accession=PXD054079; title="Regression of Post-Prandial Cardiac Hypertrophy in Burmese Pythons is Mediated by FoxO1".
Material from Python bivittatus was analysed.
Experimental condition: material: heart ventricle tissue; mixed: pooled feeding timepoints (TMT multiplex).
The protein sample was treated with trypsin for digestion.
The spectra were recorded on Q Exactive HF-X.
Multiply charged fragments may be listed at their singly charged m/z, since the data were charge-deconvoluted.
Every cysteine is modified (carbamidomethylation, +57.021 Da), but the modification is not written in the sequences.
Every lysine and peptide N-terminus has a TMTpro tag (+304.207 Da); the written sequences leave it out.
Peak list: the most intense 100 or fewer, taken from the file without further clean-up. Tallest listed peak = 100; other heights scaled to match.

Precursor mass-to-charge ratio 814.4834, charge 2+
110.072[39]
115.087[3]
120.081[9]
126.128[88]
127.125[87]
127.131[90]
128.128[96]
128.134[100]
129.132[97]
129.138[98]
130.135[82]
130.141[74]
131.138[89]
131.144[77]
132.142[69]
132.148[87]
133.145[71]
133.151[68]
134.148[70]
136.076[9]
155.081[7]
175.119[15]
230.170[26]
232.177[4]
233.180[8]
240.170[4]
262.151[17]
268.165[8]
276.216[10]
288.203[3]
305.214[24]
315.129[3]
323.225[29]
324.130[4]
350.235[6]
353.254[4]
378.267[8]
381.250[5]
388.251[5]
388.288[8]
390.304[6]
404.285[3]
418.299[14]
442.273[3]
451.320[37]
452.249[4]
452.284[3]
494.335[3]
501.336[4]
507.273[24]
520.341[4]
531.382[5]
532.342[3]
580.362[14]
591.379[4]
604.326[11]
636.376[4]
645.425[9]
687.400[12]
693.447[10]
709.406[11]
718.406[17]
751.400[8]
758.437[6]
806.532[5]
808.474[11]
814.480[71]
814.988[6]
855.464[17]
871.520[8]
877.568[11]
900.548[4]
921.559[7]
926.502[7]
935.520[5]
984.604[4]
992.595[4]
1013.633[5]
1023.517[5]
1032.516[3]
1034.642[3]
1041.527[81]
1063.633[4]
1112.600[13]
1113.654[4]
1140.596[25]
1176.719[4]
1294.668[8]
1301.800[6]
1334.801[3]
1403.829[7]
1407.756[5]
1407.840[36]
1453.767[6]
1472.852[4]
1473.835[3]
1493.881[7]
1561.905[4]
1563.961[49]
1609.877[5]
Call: M(ox)LADALLEK [90%]
Precursor mass error: +0.7 ppm; Intensity explained: 70%; Backbone bonds with an ion: 8 of 8; From protein: Paraplegin (SPG7, A0A9F2R0X7); Location: 661-669; Species: Python bivittatus; Observed mass: 1626.952 Da; Stretches of unproven order: none
Assignments: 126.128 = reporter ion; 127.125 = reporter ion; 127.131 = reporter ion; 128.128 = reporter ion; 128.134 = reporter ion; 129.132 = reporter ion; 129.138 = reporter ion; 130.135 = reporter ion; 130.141 = reporter ion; 131.138 = reporter ion; 131.144 = reporter ion; 132.142 = reporter ion; 132.148 = reporter ion; 133.145 = reporter ion; 133.151 = reporter ion; 134.148 = reporter ion; 305.214 = whole tag; 451.320 = y_1; 452.249 = b_1; 501.336 = b_2-CH4SO; 580.362 = y_2; 636.376 = b_3; 687.400 = b_4-CH4SO; 693.447 = y_3; 751.400 = b_4; 758.437 = b_5-CH4SO; 806.532 = y_4; 814.480 = prec++; 814.988 = prec++ M+1; 871.520 = b_6-CH4SO; 877.568 = y_5; 935.520 = b_6; 984.604 = b_7-CH4SO; 992.595 = y_6; 1063.633 = y_7; 1113.654 = b_8-CH4SO; 1176.719 = y_8